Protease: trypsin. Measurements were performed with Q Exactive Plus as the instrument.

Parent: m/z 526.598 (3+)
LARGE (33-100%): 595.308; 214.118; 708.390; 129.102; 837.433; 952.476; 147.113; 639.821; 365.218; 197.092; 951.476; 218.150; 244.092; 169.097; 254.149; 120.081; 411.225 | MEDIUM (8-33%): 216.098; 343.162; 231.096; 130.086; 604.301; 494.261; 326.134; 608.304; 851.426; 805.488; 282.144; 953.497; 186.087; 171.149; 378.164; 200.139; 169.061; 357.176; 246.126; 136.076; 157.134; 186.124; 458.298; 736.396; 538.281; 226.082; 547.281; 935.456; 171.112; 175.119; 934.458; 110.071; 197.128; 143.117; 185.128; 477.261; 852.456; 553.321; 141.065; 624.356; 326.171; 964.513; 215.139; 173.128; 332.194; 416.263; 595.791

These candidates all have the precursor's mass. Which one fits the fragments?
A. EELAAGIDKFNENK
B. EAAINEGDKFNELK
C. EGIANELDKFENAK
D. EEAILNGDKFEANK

C, that is, EGIANELDKFENAK. Matches among the b and y ions: 1 for A, 1 for B, 10 for C and 5 for D.

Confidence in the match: very high, 99%
What each peak is:
mz,ion
120.081,imm(F)
129.102,y1-H2O
130.086,y1-NH3
147.113,y1
169.061,b2-H2O
200.139,y2-H2O
218.150,y2
282.144,b3-H2O
332.194,y3
357.176,int(NEL)
538.281,y9-H2O++
547.281,y9++
595.791,y10-NH3++
604.301,y10++
608.304,y5
639.821,y11++
736.396,y6
851.426,y7
952.476,b9-H2O
964.513,y8